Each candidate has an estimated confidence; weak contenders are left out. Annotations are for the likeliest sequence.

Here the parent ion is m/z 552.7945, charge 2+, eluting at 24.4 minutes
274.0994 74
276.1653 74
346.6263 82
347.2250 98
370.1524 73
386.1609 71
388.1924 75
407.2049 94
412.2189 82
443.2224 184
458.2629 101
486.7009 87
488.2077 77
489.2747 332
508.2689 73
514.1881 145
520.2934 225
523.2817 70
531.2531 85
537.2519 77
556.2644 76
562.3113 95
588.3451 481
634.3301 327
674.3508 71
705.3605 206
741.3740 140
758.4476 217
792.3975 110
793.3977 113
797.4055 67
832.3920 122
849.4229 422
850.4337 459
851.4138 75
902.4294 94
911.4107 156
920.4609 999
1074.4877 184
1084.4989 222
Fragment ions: 276.1653 y2, 388.1924 y7-NH3 2+, 407.2049 y3, 508.2689 y10-H2O 2+, 520.2934 y4, 634.3301 y5, 705.3605 y6, 792.3975 y7, 832.3920 y8-NH3, 849.4229 y8, 850.4337 y8 iso1, 920.4609 y9
Best hit: AIAGSANIMTR
Confidence: 0.99
Modifications: none | Theoretical neutral mass: 1103.5757 Da | Precursor error: -1.2 ppm | Bonds covered: 8 of 10 | From protein: TonB-dependent receptor (CCNA_01859, A0A0H3C8C8) | Precursor neutral mass: 1103.574 Da | Cleavage: one end was not made by the enzyme | Order taken from the database: A1-I2, T10-R11

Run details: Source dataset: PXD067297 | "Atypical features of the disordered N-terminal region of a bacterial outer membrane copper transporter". Origin (species): Caulobacter vibrioides NA1000. Recorded for this sample: strain: NA1000; medium: PYE. Enzyme: trypsin. The measurements were made on timsTOF Pro.